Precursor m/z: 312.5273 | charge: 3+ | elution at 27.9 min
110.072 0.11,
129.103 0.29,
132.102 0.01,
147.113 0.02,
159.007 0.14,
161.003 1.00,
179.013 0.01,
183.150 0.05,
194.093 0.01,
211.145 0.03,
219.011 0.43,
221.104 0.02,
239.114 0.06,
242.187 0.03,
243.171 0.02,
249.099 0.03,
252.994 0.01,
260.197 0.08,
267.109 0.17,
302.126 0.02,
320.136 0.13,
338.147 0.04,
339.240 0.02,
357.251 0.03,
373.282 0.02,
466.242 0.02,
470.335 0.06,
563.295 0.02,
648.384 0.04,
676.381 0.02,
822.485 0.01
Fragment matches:
| m/z | ion |
|---|---|
| 132.102 | y1 +L |
| 260.197 | y2 +K |
| 373.282 | y3 +L |
| 470.335 | y4 +P |
| 267.109 | b2 +HE |
| 338.147 | b3 +A |
| 466.242 | b4 +K |
| 563.295 | b5 +P |
| 676.381 | b6 +L |
| 242.187 | y2-H2O |
| 243.171 | y2-NH3 |
| 249.099 | b2-H2O |
| 320.136 | b3-H2O |
| 239.114 | a2 |
| 648.384 | a6 |
| 339.240 | internal-KPL |
| 110.072 | Imm-H |
Peptide: HEAKPLKL
Certainty: 0.99
Modifications: none
Calculated mass: 934.5600 Da
Error: +0.1 ppm
Matched intensity: 30%
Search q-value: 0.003
Protein: Golgi reassembly-stacking protein 2 (GORASP2, Q9H8Y8)
Protein's organism: Homo sapiens
Observed mass: 934.560 Da
Order not fixed by the main ion series: H1-E2

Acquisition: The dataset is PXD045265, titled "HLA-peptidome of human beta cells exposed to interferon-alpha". Taxonomy: Homo sapiens. Sample details: strain: ECN90 beta-cell line; material: pancreatic beta cells; treatment: interferon-alpha; fraction: even HPLC fractions pool. The peptides under study were measured in the absence of a protease digestion step. The measurements were made on Q Exactive HF.